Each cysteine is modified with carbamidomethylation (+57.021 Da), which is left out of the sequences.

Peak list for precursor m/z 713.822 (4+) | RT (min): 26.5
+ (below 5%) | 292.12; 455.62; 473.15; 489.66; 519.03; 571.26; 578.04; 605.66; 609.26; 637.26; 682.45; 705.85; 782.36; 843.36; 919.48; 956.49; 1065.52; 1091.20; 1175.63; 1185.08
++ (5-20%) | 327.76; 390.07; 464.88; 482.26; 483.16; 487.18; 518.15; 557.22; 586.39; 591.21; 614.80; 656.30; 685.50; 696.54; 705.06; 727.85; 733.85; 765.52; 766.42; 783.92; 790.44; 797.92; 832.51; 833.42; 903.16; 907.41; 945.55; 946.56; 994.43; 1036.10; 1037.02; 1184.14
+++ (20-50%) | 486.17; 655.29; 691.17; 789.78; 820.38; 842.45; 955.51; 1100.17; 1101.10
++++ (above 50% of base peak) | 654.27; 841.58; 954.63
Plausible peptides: {"NGADHLLADAYSGHDGSPEM[+31.9898]QPAPQNK": "90%"}
Modified residues: dioxidation on M20
Monoisotopic mass: 2851.2467 Da
Matched intensity: 57%
Cleavages seen: 9 of 26
Source protein: NMDA receptor synaptonuclear signaling and neuronal migration factor (NSMF, Q6X4W1)
Position in protein: 42-68
Species: Homo sapiens
Peak annotations: 327.76 [y6(2+)], 486.17 [y4], 487.18 [y4 M+1], 557.22 [y5], 586.39 [y10(2+)], 591.21 [b6-17], 614.80 [b12(2+)], 654.27 [y6], 655.29 [y6 M+1], 691.17 [b20(3+)], 733.85 [b21(3+)], 782.36 [y7], 797.92 [b16(2+)], 832.51 [b17-18(2+) or y23(3+)], 841.58 [b17(2+)], 907.41 [b9], 954.63 [b19(2+)], 1036.10 [b20(2+)], 1100.17 [b21(2+)], 1184.14 [b23(2+)]

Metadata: Organism: Homo sapiens. Sample details: strain: HEK293T; material: cell lysate; extract: FLAG-M2 immunoprecipitation, in-gel digest. The protease here was trypsin. Acquired on Orbitrap Fusion Lumos with CID. The fragment scans are low resolution (about ±0.5 m/z).